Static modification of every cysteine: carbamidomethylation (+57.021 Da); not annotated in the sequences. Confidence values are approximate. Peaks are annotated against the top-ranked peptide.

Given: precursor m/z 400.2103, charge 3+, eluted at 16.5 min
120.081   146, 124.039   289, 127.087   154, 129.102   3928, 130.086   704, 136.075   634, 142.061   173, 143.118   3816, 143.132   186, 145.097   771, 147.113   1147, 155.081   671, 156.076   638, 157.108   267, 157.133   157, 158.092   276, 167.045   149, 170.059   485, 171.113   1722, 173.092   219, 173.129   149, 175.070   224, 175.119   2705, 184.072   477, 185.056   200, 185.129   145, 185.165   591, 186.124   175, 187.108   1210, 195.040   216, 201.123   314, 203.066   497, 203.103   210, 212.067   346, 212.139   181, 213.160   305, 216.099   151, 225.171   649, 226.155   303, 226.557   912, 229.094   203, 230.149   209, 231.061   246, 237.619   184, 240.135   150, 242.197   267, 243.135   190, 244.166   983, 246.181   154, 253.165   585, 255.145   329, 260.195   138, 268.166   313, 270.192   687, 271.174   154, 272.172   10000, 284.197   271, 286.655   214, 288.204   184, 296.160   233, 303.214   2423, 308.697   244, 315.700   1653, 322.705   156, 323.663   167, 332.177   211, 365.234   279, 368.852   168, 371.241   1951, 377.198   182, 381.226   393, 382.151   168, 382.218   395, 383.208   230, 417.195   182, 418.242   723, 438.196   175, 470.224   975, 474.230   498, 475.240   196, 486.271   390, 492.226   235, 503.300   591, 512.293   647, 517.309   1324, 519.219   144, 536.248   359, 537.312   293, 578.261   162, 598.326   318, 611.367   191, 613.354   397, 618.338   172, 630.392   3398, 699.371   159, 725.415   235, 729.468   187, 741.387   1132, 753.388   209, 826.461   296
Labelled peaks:
157.108 → y1-H2O
158.092 → y1-NH3
175.119 → y1
212.067 → b2-NH3
229.094 → b2
237.619 → y4²⁺
255.145 → y2-NH3
268.166 → PGL internal
272.172 → y2
470.224 → PGLSD internal
474.230 → y4
741.387 → y7
Likeliest peptide: NNTKPGLSDPR
Probability: 0.95
Elemental formula: C49H83N17O18 | Monoisotopic mass: 1197.6102 Da | Explained intensity: 27% | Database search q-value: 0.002 | Protein: ABC-type dipeptide transport system, periplasmic component (Ferpe_0409, H9UAK6) | Position in protein: 291-301 | Species: Fervidobacterium pennivorans | Termini: one end was not made by the enzyme | Order not fixed by the main ion series: T3-K4, P5-L7, S8-D9

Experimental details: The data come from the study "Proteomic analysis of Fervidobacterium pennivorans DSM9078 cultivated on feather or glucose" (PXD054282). The analysed material came from Fervidobacterium pennivorans DSM 9078. Recorded for this sample: strain: DSM 9078; genome: CP003260. The digesting enzyme was trypsin. The instrument used was Orbitrap Exploris 480.